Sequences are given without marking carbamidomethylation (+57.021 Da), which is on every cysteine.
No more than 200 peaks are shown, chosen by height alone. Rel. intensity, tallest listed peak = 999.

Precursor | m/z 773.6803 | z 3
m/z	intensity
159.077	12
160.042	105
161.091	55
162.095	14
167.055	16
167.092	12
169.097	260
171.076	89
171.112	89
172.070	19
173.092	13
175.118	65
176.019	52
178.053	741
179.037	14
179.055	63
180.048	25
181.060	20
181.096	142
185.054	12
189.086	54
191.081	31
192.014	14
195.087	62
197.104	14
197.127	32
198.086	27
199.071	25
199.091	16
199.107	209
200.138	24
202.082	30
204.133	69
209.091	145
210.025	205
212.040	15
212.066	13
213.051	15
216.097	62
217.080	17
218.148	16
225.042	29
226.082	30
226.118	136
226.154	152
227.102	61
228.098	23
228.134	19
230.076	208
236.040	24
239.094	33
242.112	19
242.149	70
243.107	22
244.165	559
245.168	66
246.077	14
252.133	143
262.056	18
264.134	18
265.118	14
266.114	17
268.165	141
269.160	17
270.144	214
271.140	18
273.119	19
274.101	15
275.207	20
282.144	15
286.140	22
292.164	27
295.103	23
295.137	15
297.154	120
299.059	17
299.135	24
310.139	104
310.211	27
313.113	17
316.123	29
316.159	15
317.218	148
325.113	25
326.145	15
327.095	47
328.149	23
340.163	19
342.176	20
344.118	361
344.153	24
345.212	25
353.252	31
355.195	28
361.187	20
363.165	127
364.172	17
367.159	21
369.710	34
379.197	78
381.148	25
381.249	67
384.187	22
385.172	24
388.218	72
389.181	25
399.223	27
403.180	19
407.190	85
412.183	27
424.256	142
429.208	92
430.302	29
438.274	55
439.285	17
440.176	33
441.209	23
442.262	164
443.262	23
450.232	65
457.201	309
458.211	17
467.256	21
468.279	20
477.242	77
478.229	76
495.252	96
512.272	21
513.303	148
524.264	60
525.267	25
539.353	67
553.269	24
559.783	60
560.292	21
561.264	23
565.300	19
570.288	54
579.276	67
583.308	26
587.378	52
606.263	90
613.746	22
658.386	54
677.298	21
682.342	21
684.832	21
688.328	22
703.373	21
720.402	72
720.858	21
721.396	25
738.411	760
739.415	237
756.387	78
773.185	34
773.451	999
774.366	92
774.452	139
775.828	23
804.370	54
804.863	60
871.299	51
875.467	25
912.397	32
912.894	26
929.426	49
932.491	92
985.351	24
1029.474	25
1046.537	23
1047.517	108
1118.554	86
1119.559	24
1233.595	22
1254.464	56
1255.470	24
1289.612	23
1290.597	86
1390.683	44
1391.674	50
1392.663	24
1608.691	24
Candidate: EPTPATNGCTGDAN[Deamidated]GHPQAPTPK, 99%
Mods: deamidation on N14; Elemental formula: C95H147N29O37S; Theoretical neutral mass: 2318.0233 Da; Backbone bonds with an ion: 15 of 22; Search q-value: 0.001; Organism: Mus musculus; Residues whose order the peaks leave open: E1-P2, P4-A5, T6-N7, G8-T10, P17-Q18, P22-K23
Fragment matches: 199.107 -> a2, 209.091 -> b2-H2O, 226.154 -> y2-H2O, 227.102 -> b2, 244.165 -> y2, 245.168 -> y2 isotope, 252.133 -> int. TPA-H2O, 270.144 -> int. TPA, 273.119 -> int. TNG, 274.101 -> int. TGD, 297.154 -> int. PQA, 310.139 -> b3-H2O, 328.149 -> b3, 344.153 -> int. ATNG, 345.212 -> y3, 369.710 -> y7²⁺, 381.148 -> int. AN[Deamidated]GH, 384.187 -> int. PATN, 407.190 -> b4-H2O, 424.256 -> y4-H2O, 441.209 -> int. PATNG, 442.262 -> y4, 443.262 -> y4 isotope, 478.229 -> b5-H2O, 495.252 -> int. PQAPT, 513.303 -> y5, 524.264 -> y10²⁺, 559.783 -> y11²⁺, 579.276 -> b6-H2O, 720.402 -> y7-H2O, 721.396 -> y7-NH3, 738.411 -> y7, 739.415 -> y7 isotope, 804.863 -> y16²⁺, 875.467 -> y8, 912.397 -> y18²⁺, 912.894 -> y18²⁺ isotope, 932.491 -> y9, 1047.517 -> y10, 1118.554 -> y11, 1119.559 -> y11 isotope, 1233.595 -> y12, 1290.597 -> y13, 1608.691 -> y16

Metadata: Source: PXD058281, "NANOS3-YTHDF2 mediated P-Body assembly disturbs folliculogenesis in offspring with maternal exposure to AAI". Derived from Mus musculus. The sample: extract: DDX6 immunoprecipitation. For digestion, trypsin was used. The mass spectrometer used was Q Exactive HF, with HCD as the fragmentation method.